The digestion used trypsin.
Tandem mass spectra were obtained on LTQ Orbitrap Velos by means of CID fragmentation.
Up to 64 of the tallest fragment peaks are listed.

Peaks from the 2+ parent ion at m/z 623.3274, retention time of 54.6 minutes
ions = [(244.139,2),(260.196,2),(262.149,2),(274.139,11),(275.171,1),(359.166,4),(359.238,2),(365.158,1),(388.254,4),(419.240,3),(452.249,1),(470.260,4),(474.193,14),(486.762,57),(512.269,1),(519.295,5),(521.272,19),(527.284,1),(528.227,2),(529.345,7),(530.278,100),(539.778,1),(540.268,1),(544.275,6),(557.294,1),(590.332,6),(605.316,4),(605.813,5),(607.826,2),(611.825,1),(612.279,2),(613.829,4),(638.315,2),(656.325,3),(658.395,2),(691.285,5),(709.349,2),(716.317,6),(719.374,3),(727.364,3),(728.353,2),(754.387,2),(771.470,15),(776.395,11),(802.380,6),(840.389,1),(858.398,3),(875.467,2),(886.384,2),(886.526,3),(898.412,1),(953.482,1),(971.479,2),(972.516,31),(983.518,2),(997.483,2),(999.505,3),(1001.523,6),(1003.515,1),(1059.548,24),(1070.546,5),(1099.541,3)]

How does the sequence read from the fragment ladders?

The precursor at m/z 623.3274, charge 2+, has a neutral mass of 1244.640 Da.

y series, C-terminal residue first, counted from water plus a proton (19.018):
y2 275.171: +256.153 = possibly K + Q (order not shown)
y3 388.254: +113.083 = L/I
y4 519.295: +131.041 = M
y5 590.332: +71.037 = A
y6 719.374: +129.042 = E
y7 776.395: +57.021 = G
y8 875.467: +99.072 = V
y9 972.516: +97.049 = P
y10 1059.548: +87.032 = S
Subtracting the last y ion from MH+: 186.10 = possibly S + V (order not shown)

Take a proton (1.007) as the start and read the b series from the N-terminus:
b? 274.139: +273.132 = a gap, left open
b? 470.260: +196.121 = possibly P + V (order not shown)
b? 527.284: +57.024 = G
b? 656.325: +129.041 = E
b? 727.364: +71.039 = A
b? 858.398: +131.034 = M
b? 971.479: +113.081 = L/I
b? 1099.541: +128.062 = Q
Last b ion to MH+ minus water: 128.10 = K

These steps get as far as <186.10>SPVGEAMLQK, leaving the gaps open. L stands for leucine or isoleucine, which have the same mass.

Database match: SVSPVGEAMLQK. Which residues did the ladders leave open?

SV accounts for the 186.10 gap (calc. 186.100).
Total: 1244.643 Da calculated, 1244.640 Da from the precursor.

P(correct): 99%
Peak identities: 530.278 y10++; 486.762 y9++; 972.516 y9; 1059.548 y10; 521.272 y10-H2O++; 274.139 b3; 776.395 y7; 590.332 y5; 519.295 y4; 470.260 b5; 388.254 y3; 656.325 b7; 727.364 b8; 1099.541 b11; 719.374 y6; 858.398 b9; 709.349 b8-H2O; 875.467 y8; 971.479 b10; 638.315 b7-H2O; 527.284 b6; 452.249 b5-H2O; 275.171 y2; 953.482 b10-H2O; 840.389 b9-H2O